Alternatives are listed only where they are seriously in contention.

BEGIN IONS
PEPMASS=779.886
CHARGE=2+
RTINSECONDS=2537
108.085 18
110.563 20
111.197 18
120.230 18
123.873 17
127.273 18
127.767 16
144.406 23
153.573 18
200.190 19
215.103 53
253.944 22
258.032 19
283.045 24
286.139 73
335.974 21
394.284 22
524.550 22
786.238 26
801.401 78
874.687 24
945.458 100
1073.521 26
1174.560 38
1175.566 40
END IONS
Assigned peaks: y8 at 801.401; y10 at 945.458; y11 at 1073.521; y12 at 1174.560; b2 at 215.103; b3 at 286.139; y12 isotope at 1175.566
Candidate: VDAVTQGSPAC(cam)GAGLR, highly likely, 90%
Modified residues: carbamidomethylation on C11 | Elemental formula: C63H107N21O23S | Cleavages seen: 6 of 15 | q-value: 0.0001 | Protein match: 26S proteasome non-ATPase regulatory subunit 9 (PSMD9, A0A671VQK1) | Protein's organism: Sparus aurata

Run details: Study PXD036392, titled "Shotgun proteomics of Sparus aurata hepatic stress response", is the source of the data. In terms of species, the sample is from Sparus aurata. Sample conditions: material: liver; trial: net handling; time: 45 days. The digest was prepared with trypsin. Source instrument: Q Exactive.